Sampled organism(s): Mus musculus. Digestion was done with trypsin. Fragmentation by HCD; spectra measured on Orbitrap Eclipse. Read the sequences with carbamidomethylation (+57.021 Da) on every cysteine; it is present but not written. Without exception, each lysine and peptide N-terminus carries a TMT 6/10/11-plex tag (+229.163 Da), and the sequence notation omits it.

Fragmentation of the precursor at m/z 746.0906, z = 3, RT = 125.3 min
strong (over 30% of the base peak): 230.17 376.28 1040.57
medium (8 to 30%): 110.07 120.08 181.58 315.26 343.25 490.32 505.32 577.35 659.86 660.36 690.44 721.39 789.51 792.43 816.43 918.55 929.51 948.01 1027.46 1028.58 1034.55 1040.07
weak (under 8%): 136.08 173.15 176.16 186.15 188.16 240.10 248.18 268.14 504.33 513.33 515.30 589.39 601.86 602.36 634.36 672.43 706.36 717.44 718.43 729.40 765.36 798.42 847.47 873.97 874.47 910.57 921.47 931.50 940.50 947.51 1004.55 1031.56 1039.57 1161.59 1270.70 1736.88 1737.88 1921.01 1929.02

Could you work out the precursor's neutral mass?
It is 2235.250 Da, since (m/z − 1.00728) × 3 gives that value.

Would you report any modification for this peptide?
No, nothing to report.

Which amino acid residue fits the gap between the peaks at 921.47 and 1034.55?
Measured gap 113.08 versus residue mass 113.08: a match to leucine or isoleucine (L/I).

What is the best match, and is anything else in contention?
1. IFSIVEQRLEASEEK (high)

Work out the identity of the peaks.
{"376.28": "y1", "505.32": "y2", "634.36": "y3", "721.39": "y4", "792.43": "y5", "921.47": "y6", "1034.55": "y7", "659.86": "y9^2", "873.97": "y13^2", "947.51": "y14^2", "343.25": "b1", "490.32": "b2", "577.35": "b3", "690.44": "b4", "789.51": "b5", "918.55": "b6", "601.86": "b8^2", "672.43": "b4-18", "315.26": "a1", "120.08": "imm F", "230.17": "cleaved tag", "602.36": "b8^2+i", "660.36": "y9^2+i", "874.47": "y13^2+i"}

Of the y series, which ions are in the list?
y1, y2, y3, y4, y5, y6, y7, y9, y13 and y14.

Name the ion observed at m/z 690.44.
m/z 690.44 represents b4, namely the first 4 residues (IFSI), charge 1+.

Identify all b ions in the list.
b1, b2, b3, b4, b5, b6 and b8.